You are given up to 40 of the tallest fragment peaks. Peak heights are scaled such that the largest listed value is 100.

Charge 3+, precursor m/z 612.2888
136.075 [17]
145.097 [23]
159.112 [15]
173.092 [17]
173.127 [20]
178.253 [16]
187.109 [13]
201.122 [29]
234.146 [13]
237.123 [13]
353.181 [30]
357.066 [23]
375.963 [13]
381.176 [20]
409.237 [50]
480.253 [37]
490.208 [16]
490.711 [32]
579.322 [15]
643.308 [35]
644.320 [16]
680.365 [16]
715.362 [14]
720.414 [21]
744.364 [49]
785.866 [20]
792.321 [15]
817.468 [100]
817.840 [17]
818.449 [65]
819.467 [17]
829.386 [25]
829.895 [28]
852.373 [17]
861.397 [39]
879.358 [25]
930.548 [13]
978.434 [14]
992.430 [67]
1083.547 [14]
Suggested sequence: LSEERDFDVTYVM[Oxidation]SK
How sure: 99%
Other candidates: none
PTMs: oxidation on M13; Explained intensity: 40%; Measured neutral mass: 1833.845 Da; Residues the ladder does not order: E3-D8, S14-K15
Identified fragments:
* 234.146 = y2
* 381.176 = y3
* 480.253 = y4
* 643.308 = y5
* 744.364 = y6
* 861.397 = y14^2
* 201.122 = b2
* 992.430 = b8
* 680.365 = y6-CH4SO
* 829.386 = y14-CH4SO^2
* 852.373 = y14-H2O^2
* 173.127 = a2
* 136.075 = immonium Y
* 829.895 = y14-CH4SO^2 isotope

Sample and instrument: Digestion protease: trypsin. These are HCD spectra.